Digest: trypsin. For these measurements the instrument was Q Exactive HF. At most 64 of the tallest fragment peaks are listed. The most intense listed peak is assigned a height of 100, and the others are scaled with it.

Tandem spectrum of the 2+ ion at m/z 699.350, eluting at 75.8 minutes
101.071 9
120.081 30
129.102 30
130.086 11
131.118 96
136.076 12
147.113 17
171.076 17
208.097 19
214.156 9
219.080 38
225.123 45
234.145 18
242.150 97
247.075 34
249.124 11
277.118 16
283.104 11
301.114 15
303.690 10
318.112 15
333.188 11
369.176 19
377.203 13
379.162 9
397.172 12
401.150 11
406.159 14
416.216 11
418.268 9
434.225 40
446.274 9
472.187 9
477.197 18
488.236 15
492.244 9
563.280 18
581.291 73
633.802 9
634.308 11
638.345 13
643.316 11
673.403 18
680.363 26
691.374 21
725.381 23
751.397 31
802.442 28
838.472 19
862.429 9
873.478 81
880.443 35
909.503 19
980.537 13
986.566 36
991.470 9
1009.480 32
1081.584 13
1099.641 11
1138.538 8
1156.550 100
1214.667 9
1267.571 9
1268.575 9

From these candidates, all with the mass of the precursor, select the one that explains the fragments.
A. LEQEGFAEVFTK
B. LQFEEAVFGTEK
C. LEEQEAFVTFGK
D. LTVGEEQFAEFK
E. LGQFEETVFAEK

Choice B (LQFEEAVFGTEK). Per candidate, the matched b and y ions number 1 for A, 10 for B, 1 for C, 1 for D and 1 for E.

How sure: confident, 99%
Peak annotations:
- immonium Q, 101.071
- immonium F, 120.081
- y1-H2O, 129.102
- y1-NH3, 130.086
- y1, 147.113
- a2, 214.156
- b2-NH3, 225.123
- b2, 242.150
- int(FE-CO), 249.124
- int(FE), 277.118
- y3, 377.203
- int(FEE), 406.159
- y4-H2O, 416.216
- y4, 434.225
- int(FEEA), 477.197
- y5-H2O, 563.280
- y5, 581.291
- y11-H2O++, 633.802
- y11-H2O++ isotope, 634.308
- y6, 680.363
- y7, 751.397
- y8-H2O, 862.429
- y8, 880.443
- y9-H2O, 991.470
- y9, 1009.480
- y10-H2O, 1138.538
- y10, 1156.550